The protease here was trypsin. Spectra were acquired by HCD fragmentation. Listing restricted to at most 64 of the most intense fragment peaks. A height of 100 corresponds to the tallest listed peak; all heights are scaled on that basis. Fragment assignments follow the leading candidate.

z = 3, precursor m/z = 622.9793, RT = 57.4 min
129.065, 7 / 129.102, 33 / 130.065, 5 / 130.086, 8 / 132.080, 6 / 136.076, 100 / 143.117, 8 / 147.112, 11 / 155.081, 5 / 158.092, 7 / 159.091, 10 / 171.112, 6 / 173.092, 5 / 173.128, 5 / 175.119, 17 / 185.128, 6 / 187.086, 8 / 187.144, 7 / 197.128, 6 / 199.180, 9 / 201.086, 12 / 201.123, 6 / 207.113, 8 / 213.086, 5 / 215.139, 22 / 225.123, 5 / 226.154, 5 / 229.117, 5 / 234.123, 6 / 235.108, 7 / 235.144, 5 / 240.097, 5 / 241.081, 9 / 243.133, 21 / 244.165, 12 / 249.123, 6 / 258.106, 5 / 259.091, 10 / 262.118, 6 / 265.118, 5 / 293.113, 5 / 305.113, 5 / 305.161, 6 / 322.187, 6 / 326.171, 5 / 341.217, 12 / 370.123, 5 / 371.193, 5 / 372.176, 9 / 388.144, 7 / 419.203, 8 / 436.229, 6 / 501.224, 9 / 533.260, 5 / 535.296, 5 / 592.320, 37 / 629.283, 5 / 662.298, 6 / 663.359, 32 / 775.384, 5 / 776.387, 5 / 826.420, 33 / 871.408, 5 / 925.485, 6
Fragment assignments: 129.07: internal GA; 136.08: Imm-Y; 143.12: internal LG-28; 158.09: y1-17; 171.11: internal LG; 173.09: internal AE-28; 175.12: y1; 201.09: internal AE; 207.11: internal YA-28; 215.14: a2; 225.12: b2-18; 234.12: internal NF-28; 235.11: internal YA; 240.10: internal GAE-18; 241.08: internal EE-18; 243.13: b2; 258.11: internal GAE; 259.09: internal EE; 262.12: internal NF; 305.16: y2-17; 322.19: y2; 371.19: internal ELGA; 372.18: b3; 419.20: y3-17; 436.23: y3; 501.22: b4; 535.30: y4; 592.32: y5; 663.36: y6; 826.42: y7; 871.41: b8; 925.49: y8
Plausible peptides:
- IEEELGAEAVYAGVNFR 0.99
Chemical formula: C83H127N21O28
Monoisotopic mass: 1865.9159 Da
Mass error: +0.1 ppm
Explained intensity: 65%
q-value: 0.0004
Measured neutral mass: 1865.916 Da
Order not shown by the fragments: I1-E2, L5-E8